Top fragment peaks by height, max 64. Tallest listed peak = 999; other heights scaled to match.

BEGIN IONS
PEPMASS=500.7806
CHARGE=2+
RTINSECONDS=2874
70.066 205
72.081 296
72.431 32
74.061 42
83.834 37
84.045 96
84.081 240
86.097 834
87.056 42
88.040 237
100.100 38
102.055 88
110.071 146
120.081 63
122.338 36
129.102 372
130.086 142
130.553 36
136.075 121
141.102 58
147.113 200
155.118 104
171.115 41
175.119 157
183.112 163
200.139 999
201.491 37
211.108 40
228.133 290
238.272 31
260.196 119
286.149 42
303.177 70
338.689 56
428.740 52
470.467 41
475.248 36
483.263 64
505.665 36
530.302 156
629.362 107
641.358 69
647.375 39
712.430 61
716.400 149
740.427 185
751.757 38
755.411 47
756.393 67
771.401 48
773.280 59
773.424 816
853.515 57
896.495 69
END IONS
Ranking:
1. NLGSVNIQR (99%)
Modified residues: none; Elemental formula: C41H73N15O14; Precursor mass error: +0.5 ppm; Intensity explained: 53%; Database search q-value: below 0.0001; Source protein: serine-type D-Ala-D-Ala carboxypeptidase (BATR1942_10815, A0ABM5LZE6); Position in protein: 436-444; Order not shown by the fragments: N1-L2, S4-V5, N6-I7
Peaks accounted for:
200.14: a2
86.10: Imm-L/I
773.42: y7
72.08: Imm-V
228.13: b2
175.12: y1
530.30: y4
716.40: y6
84.05: Imm-Q-NH3
303.18: y2
756.39: y7-NH3
755.41: y7-H2O
286.15: y2-NH3
87.06: a1
211.11: b2-NH3

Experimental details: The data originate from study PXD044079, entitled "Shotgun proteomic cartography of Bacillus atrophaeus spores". The sample analysed here came from Bacillus atrophaeus ATCC 9372. The sample: strain: ATCC 9372; material: spores; extract: SDS-PAGE single band, trypsin digest. The proteins underwent trypsin digestion. The instrument was Q Exactive HF.